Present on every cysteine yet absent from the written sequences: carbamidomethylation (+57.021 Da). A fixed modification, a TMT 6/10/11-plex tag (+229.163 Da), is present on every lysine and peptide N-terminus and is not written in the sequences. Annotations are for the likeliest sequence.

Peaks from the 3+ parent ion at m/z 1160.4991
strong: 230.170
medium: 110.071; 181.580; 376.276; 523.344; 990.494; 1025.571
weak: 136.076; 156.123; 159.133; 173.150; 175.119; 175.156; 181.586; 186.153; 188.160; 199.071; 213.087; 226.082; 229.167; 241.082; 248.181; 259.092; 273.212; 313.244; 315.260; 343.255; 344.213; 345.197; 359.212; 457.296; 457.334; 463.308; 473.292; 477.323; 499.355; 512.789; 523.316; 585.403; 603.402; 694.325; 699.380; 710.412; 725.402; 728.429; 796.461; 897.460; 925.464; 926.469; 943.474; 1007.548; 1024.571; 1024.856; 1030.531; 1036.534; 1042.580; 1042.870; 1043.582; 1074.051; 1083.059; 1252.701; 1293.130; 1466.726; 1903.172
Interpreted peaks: 230.170 = cleaved tag; 315.260 = a(1); 343.255 = b(1); 376.276 = y(1); 499.355 = b(2); 512.789 = b(7)-H3PO4++; 523.344 = y(2); 585.403 = a(3); 699.380 = y(8)-H3PO4++; 710.412 = b(4)-NH3; 725.402 = y(4); 796.461 = b(5)-H3PO4; 925.464 = y(6)-H3PO4; 990.494 = b(6)-NH3; 1024.571 = b(7)-H3PO4
Matches:
1. LRNNS[Phospho]LDINS[Phospho]GES[Phospho]DKDMS[Phospho]SDFK: 85%
2. other: 15%
Mods: phosphorylation on S5, phosphorylation on S10, phosphorylation on S13 and phosphorylation on S18 | Precursor error: -0.6 ppm | Share of listed intensity explained: 50% | Bonds covered: 5 of 21 | Protein's organism: Plasmodium falciparum | Observed mass: 3478.475 Da

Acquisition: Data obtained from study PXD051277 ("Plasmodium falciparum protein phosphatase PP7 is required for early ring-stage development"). This sample is of Plasmodium falciparum 3D7 origin. Sample details: strain: 3D7 DiCre PP7-HA:loxP; material: schizonts (saponin-lysed parasite pellet); medium: RPMI 1640 with Albumax II in human erythrocytes; extract: SMOAC phosphopeptide enrichment, basic reversed-phase fractionation; tmt channels: vehicle (DMSO) vs rapamycin-induced PP7 disruption, 5 each; fraction: fraction 4. The protease here was trypsin. Run on Orbitrap Eclipse, fragmented with HCD.